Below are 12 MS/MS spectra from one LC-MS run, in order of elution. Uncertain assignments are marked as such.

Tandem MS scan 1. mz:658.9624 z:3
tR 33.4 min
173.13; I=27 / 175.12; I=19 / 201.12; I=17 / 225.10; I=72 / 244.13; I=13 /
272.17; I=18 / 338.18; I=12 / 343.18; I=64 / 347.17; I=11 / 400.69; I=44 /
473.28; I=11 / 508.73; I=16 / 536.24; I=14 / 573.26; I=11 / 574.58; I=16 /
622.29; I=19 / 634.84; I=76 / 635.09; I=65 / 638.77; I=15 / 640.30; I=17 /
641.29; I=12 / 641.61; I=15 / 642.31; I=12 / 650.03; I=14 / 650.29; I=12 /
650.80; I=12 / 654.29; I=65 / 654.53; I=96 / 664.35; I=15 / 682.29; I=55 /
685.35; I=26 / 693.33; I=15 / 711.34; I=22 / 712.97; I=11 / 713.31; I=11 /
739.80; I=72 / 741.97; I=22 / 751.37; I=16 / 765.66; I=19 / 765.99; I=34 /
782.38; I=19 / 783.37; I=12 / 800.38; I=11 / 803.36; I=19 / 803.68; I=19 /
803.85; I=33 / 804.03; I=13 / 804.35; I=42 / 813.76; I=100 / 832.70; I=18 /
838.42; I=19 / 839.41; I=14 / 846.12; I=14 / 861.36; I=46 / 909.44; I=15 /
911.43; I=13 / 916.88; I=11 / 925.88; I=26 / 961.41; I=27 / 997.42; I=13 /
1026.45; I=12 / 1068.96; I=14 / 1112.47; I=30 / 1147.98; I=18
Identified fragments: 175.12 y1 | 751.37 y7 | 909.44 y9 | 664.35 y6
Peptide: SKSDSETNSEASSSSMALR isolated at M+1 (highly likely)
Monoisotopic mass: 1972.8644 Da

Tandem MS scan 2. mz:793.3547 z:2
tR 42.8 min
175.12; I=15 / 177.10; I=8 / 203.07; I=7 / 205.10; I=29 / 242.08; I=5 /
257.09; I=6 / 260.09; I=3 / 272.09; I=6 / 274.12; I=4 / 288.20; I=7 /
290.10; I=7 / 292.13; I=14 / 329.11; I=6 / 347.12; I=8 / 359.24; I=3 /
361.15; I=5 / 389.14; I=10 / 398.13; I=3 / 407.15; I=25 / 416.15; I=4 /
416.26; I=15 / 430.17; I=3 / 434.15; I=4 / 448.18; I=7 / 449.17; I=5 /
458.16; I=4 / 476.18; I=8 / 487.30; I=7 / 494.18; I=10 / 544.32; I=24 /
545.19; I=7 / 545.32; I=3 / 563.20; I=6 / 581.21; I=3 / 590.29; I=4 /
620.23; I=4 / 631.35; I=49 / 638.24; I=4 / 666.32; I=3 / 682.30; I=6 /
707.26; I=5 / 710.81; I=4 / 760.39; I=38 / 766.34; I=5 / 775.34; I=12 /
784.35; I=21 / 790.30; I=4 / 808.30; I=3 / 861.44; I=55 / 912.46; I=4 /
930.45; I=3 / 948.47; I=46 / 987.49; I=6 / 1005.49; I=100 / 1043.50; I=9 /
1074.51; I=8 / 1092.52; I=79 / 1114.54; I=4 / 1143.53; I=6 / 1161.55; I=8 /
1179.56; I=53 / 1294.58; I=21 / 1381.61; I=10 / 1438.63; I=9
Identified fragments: 1005.49 y11 | 1092.52 y12 | 861.44 y9 | 1179.56 y13 | 631.35 y7 | 948.47 y10 | 760.39 y8 | 205.10 b2 | 407.15 b4 | 544.32 y6 | 1294.58 y14 | 784.35 precursor-H2O^2 | 416.26 y4 | 175.12 y1 | 292.13 b3 | 494.18 b5 | 389.14 b4-H2O | 1381.61 y15 | 1438.63 y16 | 476.18 b5-H2O | 1074.51 y12-H2O | 177.10 a2 | 1161.55 y13-H2O | 347.12 int GSDS | 203.07 int SD | 288.20 y2 | 487.30 y5 | 290.10 int SDS | 563.20 b6-H2O | 987.49 y11-H2O | 682.30 y15-H2O^2 | 272.09 int SDS-H2O | 242.08 int GSD-H2O | 707.26 b8-H2O | 620.23 b7-H2O | 274.12 b3-H2O | 710.81 y16-H2O^2 | 638.24 b7 | 359.24 y3 | 260.09 int GSD | 581.21 b6 | 930.45 y10-H2O
Peptide: FGSDSSGSTESGAGAIR (almost certain)
Monoisotopic mass: 1584.7016 Da; Precursor mass error: -4.3 ppm; Cleavage: one end was not made by the enzyme

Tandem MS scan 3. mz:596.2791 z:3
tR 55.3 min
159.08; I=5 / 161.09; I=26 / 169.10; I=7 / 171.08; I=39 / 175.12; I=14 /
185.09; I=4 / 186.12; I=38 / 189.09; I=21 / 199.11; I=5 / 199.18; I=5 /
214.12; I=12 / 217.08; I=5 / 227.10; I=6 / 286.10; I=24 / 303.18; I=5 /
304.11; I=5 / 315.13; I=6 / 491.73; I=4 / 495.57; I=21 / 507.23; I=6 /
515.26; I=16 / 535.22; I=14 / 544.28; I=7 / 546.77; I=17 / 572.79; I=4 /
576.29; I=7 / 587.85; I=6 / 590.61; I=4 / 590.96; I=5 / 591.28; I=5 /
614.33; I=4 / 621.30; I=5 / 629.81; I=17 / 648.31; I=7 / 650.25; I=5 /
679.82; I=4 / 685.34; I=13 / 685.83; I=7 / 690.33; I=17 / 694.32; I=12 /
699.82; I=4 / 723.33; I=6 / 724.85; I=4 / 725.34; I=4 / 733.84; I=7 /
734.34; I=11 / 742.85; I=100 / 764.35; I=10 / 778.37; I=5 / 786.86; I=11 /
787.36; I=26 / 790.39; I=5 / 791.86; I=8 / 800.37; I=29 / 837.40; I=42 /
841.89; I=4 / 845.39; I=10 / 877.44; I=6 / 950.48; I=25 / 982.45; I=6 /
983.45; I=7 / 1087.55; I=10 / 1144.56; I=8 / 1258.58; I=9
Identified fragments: 186.12 a2 | 787.36 b8-NH3 | 515.26 y4 | 175.12 y1 | 214.12 b2 | 786.86 y14^2 | 845.39 y7 | 983.45 y8 13C | 982.45 y8 | 491.73 y8^2 | 614.33 y5
Peptide: NVGASVEFHC(cam)AVPNER isolated at M+1 (highly likely)
Monoisotopic mass: 1784.8264 Da

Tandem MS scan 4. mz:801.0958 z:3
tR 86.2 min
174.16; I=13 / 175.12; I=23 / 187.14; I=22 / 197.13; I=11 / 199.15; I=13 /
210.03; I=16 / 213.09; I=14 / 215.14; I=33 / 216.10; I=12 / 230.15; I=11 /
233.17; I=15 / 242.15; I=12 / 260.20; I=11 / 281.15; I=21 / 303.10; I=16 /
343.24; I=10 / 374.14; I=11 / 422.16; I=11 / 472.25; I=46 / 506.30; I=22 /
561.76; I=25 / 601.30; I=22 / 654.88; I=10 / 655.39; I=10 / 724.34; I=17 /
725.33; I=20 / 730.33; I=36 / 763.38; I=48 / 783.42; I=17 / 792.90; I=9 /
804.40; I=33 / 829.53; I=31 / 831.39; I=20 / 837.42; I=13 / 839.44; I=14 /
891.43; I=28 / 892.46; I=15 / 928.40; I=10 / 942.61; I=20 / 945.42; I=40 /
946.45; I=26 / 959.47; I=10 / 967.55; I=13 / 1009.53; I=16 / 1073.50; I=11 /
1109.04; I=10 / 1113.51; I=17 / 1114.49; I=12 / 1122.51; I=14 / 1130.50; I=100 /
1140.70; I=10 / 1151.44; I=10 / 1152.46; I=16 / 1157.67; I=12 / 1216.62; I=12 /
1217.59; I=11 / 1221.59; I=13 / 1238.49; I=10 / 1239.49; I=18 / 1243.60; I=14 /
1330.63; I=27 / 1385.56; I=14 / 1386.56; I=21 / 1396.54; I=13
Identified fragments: 1130.50 y10 | 472.25 y4 | 945.42 y8 | 730.33 y6 | 215.14 b2 | 829.53 b7 | 1330.63 y12 | 175.12 y1 | 187.14 a2 | 601.30 y5 | 506.30 b4 | 831.39 y7 | 942.61 b8 | 1113.51 y10-NH3 | 1243.60 y11 | 242.15 int LQ | 1157.67 b10 | 216.10 int QS | 197.13 b2-H2O | 1073.50 y9 | 230.15 int TK | 928.40 y8-NH3 | 1140.70 b10-NH3 | 343.24 b3 | 655.39 b12-H2O^2
Peptide: LTKYPLLLQSIGQNTEEPAER isolated at M+1 (almost certain)
Monoisotopic mass: 2399.2696 Da

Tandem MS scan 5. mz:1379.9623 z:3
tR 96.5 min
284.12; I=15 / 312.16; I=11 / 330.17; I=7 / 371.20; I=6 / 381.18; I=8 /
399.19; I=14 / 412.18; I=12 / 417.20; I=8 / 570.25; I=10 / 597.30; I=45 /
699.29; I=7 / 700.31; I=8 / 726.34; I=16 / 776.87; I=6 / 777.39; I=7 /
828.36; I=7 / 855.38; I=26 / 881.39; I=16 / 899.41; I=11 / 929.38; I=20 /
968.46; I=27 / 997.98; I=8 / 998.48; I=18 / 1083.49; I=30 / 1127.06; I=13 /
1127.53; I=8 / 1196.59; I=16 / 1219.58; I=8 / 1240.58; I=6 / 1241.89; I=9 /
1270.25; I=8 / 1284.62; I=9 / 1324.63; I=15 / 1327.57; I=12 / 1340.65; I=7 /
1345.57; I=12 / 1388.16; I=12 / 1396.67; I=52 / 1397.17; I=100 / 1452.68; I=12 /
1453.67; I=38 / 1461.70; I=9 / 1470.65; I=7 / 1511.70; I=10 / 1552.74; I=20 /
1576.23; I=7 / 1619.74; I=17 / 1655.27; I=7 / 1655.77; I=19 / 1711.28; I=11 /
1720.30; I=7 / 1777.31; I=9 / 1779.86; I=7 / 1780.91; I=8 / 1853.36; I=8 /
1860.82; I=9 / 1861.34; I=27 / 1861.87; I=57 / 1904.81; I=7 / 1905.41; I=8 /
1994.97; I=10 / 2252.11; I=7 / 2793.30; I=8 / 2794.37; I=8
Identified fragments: 1397.17 y26^2 13C | 1396.67 y26^2 | 597.30 y5 | 1453.67 y12 | 1083.49 y9 | 968.46 y8 | 855.38 y7 | 1552.74 y13 | 1655.77 y31^2 13C | 998.48 y18^2 13C | 1619.74 y30^2 | 726.34 y6 | 1196.59 y10 | 881.39 b9-H2O | 1324.63 y11 | 284.12 int PAD | 399.19 b4-H2O | 1452.68 y27-NH3^2 | 1388.16 y26-NH3^2 | 1327.57 b13-H2O | 1345.57 b13 | 412.18 int PADQ | 312.16 b3-H2O | 899.41 b9 | 1511.70 y28^2 | 570.25 int PADQAS | 1994.97 y18 | 1860.82 y35^2 | 1219.58 y23^2 | 997.98 y18^2 | 700.31 b7 | 417.20 b4 | 1779.86 y15 | 1655.27 y31^2 | 828.36 b8 | 2252.11 y21 | 1576.23 y29^2 | 330.17 b3 | 371.20 y3 | 776.87 y13^2
Peptide: EVTSPADQASETEPQEGEGSLGSANLVEQLDIEEPEHSK isolated at M+1 (highly likely)
Monoisotopic mass: 4135.8829 Da

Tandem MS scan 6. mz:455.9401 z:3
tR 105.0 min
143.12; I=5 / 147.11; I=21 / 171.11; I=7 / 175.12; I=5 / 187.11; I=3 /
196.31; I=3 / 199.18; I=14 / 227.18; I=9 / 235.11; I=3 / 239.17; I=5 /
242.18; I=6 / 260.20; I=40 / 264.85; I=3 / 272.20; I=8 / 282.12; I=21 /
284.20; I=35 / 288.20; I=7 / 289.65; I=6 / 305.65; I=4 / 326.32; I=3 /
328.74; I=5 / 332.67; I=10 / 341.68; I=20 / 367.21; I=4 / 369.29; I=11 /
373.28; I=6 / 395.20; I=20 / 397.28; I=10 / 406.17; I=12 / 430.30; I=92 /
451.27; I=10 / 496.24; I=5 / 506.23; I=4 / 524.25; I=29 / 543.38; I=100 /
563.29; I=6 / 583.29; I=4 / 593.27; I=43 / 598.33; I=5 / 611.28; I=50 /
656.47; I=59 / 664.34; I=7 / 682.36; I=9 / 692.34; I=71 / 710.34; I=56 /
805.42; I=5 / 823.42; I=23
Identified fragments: 543.38 y5 | 430.30 y4 | 692.34 b7-H2O | 656.47 y6 | 710.34 b7 | 611.28 b6 | 593.27 b6-H2O | 260.20 y2 | 284.20 int ILG | 524.25 b5 | 823.42 b8 | 147.11 y1 | 282.12 b3 | 395.20 b4 | 199.18 int IL-CO | 397.28 int ILGL | 227.18 int IL | 272.20 y5^2 | 171.11 int LG | 373.28 y3 | 242.18 y2-H2O | 805.42 b8-H2O | 143.12 int LG-CO | 328.74 y6^2 | 506.23 b5-H2O | 583.29 a6 | 367.21 a4 | 187.11 int SV
Peptide: SGHLESVILGLLK (almost certain)
Monoisotopic mass: 1364.8028 Da; Precursor mass error: -3.1 ppm; Cleavage: one end was not made by the enzyme

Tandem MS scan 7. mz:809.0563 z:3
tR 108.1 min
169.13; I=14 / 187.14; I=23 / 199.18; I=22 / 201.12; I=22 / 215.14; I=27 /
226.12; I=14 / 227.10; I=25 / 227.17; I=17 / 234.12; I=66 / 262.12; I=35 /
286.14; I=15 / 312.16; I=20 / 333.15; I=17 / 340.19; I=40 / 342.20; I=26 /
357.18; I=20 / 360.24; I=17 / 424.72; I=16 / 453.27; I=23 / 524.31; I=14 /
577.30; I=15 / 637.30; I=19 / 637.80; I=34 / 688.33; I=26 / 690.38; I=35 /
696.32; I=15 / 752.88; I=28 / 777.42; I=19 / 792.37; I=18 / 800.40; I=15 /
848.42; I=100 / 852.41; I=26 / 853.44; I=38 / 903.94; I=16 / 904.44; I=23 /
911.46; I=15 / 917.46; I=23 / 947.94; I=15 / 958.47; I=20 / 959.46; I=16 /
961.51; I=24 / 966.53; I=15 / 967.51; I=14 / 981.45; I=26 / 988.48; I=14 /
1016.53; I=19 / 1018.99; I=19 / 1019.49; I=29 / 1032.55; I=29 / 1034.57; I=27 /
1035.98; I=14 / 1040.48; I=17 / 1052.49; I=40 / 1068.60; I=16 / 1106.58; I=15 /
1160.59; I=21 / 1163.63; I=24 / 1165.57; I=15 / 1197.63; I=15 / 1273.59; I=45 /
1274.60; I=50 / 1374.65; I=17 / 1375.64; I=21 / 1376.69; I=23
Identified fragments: none
Peptide: unassigned

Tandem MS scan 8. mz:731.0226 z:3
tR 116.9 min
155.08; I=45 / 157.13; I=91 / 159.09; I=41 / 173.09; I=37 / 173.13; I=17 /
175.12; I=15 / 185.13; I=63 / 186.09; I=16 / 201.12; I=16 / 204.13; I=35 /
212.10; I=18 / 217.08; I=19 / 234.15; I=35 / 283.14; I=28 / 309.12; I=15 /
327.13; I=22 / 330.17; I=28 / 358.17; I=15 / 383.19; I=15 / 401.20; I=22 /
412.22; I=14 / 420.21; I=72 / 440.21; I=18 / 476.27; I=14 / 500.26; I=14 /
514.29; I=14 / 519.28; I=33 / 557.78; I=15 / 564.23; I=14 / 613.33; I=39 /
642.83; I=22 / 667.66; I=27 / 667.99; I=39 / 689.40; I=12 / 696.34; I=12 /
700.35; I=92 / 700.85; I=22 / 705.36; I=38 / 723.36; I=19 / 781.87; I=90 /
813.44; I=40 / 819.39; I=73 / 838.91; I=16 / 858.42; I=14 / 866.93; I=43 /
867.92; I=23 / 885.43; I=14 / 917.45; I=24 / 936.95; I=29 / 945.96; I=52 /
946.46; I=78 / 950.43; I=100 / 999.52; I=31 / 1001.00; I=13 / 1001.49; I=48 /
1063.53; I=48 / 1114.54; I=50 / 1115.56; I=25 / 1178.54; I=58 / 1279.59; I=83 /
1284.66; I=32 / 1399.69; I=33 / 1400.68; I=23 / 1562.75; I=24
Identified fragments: 700.35 y6 | 781.87 y13^2 | 946.46 y17^2 13C | 945.96 y17^2 | 1114.54 y9 | 1001.49 y18-NH3^2 | 155.08 b2-H2O | 866.93 y15^2 | 159.09 W immonium | 813.44 y7 | 613.33 y5 | 173.09 b2 | 234.15 y2 | 1399.69 y12 | 1284.66 y11 | 999.52 y8 | 936.95 y17-H2O^2 | 330.17 int ELS | 283.14 b3-H2O | 1562.75 y13 | 917.45 y16^2 | 642.83 y11^2 | 173.13 int LS-CO | 186.09 int QG | 201.12 int LS | 358.17 b4 | 557.78 y9^2 | 858.42 b16^2 | 500.26 y8^2 | 476.27 y4 | 1001.00 y18-H2O^2
Peptide: ATQGTGLYDGLDWLSHELSK (almost certain)
Monoisotopic mass: 2190.0593 Da; Precursor mass error: -6.1 ppm; Cleavage: one end was not made by the enzyme

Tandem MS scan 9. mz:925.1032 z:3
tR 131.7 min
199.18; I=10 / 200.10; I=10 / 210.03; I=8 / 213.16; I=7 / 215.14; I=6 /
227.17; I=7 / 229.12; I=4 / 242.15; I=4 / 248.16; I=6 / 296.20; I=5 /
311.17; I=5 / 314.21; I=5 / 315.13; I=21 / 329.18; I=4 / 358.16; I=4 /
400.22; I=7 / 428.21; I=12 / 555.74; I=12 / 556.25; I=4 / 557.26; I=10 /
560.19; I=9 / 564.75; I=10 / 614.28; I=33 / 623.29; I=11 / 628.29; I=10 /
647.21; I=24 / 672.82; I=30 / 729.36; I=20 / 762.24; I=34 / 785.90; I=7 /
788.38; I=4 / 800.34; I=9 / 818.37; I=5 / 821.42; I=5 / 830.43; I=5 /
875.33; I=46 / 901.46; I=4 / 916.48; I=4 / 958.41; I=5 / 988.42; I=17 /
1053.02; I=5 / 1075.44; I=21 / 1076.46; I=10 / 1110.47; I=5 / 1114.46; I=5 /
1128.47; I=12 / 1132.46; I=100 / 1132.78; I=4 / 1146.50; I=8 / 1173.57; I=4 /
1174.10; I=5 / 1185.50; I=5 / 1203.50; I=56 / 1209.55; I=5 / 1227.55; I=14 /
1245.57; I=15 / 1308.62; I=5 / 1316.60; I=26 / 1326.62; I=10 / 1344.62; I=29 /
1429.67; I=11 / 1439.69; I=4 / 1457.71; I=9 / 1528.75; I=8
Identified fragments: none
Peptide: unidentified

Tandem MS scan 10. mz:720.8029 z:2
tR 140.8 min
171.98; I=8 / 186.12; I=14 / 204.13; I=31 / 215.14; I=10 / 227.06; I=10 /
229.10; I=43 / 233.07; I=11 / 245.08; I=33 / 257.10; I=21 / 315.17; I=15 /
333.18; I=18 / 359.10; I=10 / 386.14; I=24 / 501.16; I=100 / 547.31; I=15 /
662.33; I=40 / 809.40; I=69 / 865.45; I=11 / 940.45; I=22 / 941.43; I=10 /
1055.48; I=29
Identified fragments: 501.16 b4 | 809.40 y7 | 229.10 a2 | 662.33 y6 | 245.08 int ED | 204.13 y2 | 1055.48 y9 | 386.14 b3 | 940.45 y8 | 257.10 b2 | 333.18 y3 | 547.31 y5 | 315.17 y3-H2O | 186.12 y2-H2O | 215.14 int TL | 227.06 int ED-H2O
Peptide: C(pyrocam)LEDMFDTLEGK (more likely than not)

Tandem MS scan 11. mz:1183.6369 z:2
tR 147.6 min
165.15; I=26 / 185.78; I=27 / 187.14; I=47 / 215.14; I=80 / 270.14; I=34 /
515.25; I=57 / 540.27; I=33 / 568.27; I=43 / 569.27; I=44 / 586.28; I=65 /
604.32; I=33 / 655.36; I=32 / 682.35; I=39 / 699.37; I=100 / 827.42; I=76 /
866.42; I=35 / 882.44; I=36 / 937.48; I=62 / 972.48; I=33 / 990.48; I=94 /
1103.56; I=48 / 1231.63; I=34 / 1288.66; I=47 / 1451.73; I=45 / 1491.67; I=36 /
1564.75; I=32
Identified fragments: 699.37 b7 | 990.48 b9 | 215.14 int TL | 827.42 b8 | 586.28 b6 | 515.25 b5 | 1103.56 b10 | 187.14 int TL-CO | 1288.66 b12 | 1451.73 b13 | 568.27 b6-H2O | 682.35 b7-NH3 | 1231.63 b11 | 972.48 b9-H2O
Peptide: SLNAEALQYLQGYLQAASVTLL (highly likely)
Monoisotopic mass: 2365.2529 Da; Precursor mass error: +2.7 ppm; Cleavage: one end was not made by the enzyme

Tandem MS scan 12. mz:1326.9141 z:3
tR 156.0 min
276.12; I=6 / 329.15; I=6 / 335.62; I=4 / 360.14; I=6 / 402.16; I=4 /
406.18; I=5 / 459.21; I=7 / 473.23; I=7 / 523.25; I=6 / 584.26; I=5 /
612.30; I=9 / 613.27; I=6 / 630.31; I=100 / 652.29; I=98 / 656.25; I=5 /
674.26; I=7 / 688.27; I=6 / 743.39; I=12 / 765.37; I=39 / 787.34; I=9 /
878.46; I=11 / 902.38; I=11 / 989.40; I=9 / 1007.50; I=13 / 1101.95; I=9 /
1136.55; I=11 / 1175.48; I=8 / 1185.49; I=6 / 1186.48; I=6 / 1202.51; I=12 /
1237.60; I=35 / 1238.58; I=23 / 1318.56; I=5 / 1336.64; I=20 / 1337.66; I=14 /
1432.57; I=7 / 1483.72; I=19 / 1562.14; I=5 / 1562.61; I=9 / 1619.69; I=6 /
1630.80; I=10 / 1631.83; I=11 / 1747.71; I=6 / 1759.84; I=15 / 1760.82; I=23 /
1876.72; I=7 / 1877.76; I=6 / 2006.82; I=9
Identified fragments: 630.31 y6 | 1237.60 y11 | 1336.64 y12 | 1483.72 y13 | 1759.84 y15 | 1007.50 y9 | 1202.51 b12 | 743.39 y7 | 902.38 b9 | 1136.55 y10 | 1630.80 y14 | 989.40 b10 | 787.34 b8 | 612.30 y6-H2O | 674.26 b7 | 1432.57 b14 | 1876.72 b17 | 459.21 int TDEL | 276.12 y2 | 613.27 y6-NH3 | 1747.71 b16 | 1185.49 b12-NH3 | 329.15 b4 | 360.14 int EET | 656.25 b7-H2O | 402.16 y4-H2O
Peptide: GGVDTDELDSNVDDWEEETIEFFVTEEIIPLGSQE, carrying a sodium ion in place of a proton (+21.982 Da) at an undetermined site (highly likely)

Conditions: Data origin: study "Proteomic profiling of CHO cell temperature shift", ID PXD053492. organism=Cricetulus griseus. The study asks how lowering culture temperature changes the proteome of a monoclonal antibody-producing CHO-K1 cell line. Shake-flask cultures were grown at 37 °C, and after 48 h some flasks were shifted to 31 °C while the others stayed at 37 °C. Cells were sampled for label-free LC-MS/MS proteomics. Conditions of this sample: strain: CHO-K1 (monoclonal antibody producing); material: cells; medium: SFM-II; treatment: 37 °C (no shift). Digestion of the proteins employed trypsin. Data were collected with HCD fragmentation on Orbitrap Eclipse.